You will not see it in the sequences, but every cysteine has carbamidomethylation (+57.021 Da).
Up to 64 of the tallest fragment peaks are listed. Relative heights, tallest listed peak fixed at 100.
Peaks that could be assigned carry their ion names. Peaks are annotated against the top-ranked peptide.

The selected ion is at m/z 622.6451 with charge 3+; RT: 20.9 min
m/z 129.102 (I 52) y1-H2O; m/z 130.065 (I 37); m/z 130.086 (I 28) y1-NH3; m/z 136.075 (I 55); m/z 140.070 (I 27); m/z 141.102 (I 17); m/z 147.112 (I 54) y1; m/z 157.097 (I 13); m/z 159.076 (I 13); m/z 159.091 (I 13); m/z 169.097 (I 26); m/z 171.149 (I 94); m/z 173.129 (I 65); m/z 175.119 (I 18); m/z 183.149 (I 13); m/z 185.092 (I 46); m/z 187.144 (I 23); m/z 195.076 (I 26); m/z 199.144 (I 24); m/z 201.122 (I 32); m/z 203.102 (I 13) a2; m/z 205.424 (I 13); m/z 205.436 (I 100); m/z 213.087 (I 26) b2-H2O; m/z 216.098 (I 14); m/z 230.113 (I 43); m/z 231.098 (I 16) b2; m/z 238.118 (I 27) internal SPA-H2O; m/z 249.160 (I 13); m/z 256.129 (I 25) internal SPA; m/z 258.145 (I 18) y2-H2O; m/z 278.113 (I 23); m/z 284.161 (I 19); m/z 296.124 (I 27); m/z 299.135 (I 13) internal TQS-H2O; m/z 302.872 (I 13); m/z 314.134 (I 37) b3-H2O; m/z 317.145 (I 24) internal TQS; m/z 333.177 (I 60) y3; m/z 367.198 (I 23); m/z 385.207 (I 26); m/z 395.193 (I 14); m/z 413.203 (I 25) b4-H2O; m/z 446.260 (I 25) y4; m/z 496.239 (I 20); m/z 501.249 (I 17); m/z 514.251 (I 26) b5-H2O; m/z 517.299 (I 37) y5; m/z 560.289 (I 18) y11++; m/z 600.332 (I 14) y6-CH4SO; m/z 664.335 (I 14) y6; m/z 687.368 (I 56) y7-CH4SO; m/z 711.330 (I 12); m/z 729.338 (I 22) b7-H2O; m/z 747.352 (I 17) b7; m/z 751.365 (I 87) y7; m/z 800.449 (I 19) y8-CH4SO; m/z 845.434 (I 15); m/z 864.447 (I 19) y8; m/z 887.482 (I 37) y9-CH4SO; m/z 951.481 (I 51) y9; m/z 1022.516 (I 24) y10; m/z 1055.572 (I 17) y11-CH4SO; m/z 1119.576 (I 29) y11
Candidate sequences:
1. ETTVTQSPASLSM[+15.9949]AIGEK: 99%
Modified residues: oxidation on M13
Formula: C77H132N20O31S
Error: +2.5 ppm
Backbone bonds with an ion: 11 of 17
Protein's organism: Mus musculus
Peptide ends: one end was not made by the enzyme
Order not fixed by the main ion series: E1-T2, T3-S7, G16-E17

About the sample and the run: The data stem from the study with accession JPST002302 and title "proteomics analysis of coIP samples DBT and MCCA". The origin of the sample is Mus musculus. Protein cleavage by trypsin. Mass spectrometer Q Exactive, fragmentation HCD.